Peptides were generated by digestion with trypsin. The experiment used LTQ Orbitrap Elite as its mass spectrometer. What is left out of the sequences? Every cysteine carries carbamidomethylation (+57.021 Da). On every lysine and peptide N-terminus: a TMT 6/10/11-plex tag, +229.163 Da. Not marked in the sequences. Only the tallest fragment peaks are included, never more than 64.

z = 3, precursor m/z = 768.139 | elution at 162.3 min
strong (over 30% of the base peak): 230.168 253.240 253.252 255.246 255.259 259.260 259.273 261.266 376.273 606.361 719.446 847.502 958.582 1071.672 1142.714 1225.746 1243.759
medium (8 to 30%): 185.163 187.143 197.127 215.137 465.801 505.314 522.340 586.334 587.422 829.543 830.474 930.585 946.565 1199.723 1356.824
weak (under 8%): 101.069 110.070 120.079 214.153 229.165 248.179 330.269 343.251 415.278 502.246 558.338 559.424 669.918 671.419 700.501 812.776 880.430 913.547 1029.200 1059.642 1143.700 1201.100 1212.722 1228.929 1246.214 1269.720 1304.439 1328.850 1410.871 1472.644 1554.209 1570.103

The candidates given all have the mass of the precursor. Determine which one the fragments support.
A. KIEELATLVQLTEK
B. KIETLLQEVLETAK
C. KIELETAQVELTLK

It is A, KIEELATLVQLTEK.

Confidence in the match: secure, 99%
Peaks accounted for: 101.069: immonium Q; 187.143: int TL-CO; 197.127: int TL-H2O; 215.137: int TL; 230.168: tag ion; 376.273: y1; 415.278: b3(2+); 505.314: y2; 559.424: a1; 587.422: b1; 606.361: y3; 669.918: b8-H2O(2+); 700.501: b2; 719.446: y4; 829.543: b3; 830.474: y5-NH3; 847.502: y5; 946.565: y6; 958.582: b4; 1059.642: y7; 1071.672: b5; 1142.714: b6; 1225.746: b7-H2O; 1243.759: b7; 1328.850: a8; 1356.824: b8